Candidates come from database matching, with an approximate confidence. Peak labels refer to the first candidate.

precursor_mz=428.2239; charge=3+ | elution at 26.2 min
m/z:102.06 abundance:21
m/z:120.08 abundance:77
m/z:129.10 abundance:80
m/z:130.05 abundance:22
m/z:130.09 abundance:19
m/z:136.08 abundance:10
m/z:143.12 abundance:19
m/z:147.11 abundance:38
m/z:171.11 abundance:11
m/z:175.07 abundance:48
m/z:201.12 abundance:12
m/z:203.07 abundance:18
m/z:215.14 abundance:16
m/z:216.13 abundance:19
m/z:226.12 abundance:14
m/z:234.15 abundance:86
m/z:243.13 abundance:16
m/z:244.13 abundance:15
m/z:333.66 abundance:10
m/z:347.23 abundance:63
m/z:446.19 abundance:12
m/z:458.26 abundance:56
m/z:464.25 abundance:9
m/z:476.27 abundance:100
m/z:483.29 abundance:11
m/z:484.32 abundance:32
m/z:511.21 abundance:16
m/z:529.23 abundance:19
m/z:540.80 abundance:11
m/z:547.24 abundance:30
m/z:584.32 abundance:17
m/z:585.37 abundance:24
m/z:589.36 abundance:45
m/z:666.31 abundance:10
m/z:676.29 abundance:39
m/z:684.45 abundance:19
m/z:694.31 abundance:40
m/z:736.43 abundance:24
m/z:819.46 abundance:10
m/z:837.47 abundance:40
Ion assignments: 147.11 y1 | 234.15 y2 | 347.23 y3 | 476.27 y4 | 589.36 y5 | 736.43 y6 | 837.47 y7 | 483.29 y8++ | 540.80 y9++ | 584.32 y10++ | 203.07 b2 | 446.19 b4 | 547.24 b5 | 694.31 b6 | 129.10 y1-H2O | 130.09 y1-NH3 | 216.13 y2-H2O | 458.26 y4-H2O | 819.46 y7-H2O | 529.23 b5-H2O | 676.29 b6-H2O | 175.07 a2 | 666.31 a6 | 201.12 internal-LS | 215.14 internal-LE-CO | 243.13 internal-LE | 244.13 internal-DK | 102.06 immonium E | 120.08 immonium F
Rank 1: DSDKTFLELSK (prob. 0.99)
Chemical formula: C56H91N13O21 | Theoretical neutral mass: 1281.6452 Da | Precursor mass error: +3.6 ppm | Protein's organism: Cellulophaga lytica | Neutral mass: 1281.650 Da

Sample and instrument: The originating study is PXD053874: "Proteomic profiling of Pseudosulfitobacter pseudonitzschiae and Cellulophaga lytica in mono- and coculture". The study's record names Cellulophaga lytica and Pseudosulfitobacter pseudonitzschiae. The sample: material: cells from agar colonies; medium: RMAR agar (1.2% agar). Cleaved with trypsin. These are HCD spectra acquired on Orbitrap Exploris 480.